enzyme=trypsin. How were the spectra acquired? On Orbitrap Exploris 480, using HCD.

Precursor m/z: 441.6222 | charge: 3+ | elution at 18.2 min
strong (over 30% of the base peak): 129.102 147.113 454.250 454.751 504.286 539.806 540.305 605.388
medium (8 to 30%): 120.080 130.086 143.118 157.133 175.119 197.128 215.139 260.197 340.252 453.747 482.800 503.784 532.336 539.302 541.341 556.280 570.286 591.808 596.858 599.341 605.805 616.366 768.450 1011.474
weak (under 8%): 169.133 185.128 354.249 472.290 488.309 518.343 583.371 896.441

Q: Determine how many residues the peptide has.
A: Residue count: 11.

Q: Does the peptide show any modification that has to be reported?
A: Modifications to report: none.

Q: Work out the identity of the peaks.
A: y1 (147.113), y2 (260.197), y4 (488.309), y5 (616.366), y9++ (541.341), y10++ (605.388), b6++ (354.249), b8++ (482.800), b9++ (532.336), y1-H2O (129.102), y1-NH3 (130.086), y5-NH3 (599.341)

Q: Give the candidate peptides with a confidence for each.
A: IKRLPVQEVLK
Confidence: very strong, 99%

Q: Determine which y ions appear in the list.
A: y1, y2, y4, y5, y9 and y10.

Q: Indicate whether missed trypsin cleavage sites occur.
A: The chain stayed uncut after K2 and R3, which makes 2.

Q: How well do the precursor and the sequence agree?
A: Computed m/z 441.6221, giving +0.2 ppm error.